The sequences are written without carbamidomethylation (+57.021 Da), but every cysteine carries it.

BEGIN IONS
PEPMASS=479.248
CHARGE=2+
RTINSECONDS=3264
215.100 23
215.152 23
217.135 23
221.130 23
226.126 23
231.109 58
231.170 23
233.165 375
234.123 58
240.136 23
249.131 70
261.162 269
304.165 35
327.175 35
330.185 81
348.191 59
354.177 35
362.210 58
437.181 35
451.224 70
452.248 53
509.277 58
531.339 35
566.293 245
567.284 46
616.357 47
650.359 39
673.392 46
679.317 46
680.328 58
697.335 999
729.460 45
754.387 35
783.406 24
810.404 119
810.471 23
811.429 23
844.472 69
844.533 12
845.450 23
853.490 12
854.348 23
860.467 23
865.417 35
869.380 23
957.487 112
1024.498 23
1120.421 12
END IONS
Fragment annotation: y3+ +TNK at 362.210 | y4+ +F at 509.277 | y5+ +G at 566.293 | y7+ +LM at 810.404 | b2+ +FL at 261.162 | b6+ at 697.335 | b6-H2O+ at 679.317 | a2+ at 233.165 | prec+ at 957.487
Leading candidate: FLMGFTNK
Confidence in the match: high
Theoretical neutral mass: 956.4790 Da; Explained intensity: 62%; Bonds covered: 6 of 7; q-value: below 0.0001; Measured neutral mass: 956.481 Da; Residues the ladder does not order: N7-K8

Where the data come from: Sample species: Oncorhynchus mykiss. Conditions of this sample: material: posterior intestinal mucosa; treatment: Yersinia ruckeri biotype 1 (CSF007-82) bath exposure; time: 3 days post exposure; extract: FASP tryptic digest. Enzyme used for proteolysis: trypsin. Instrument of acquisition: TripleTOF 5600.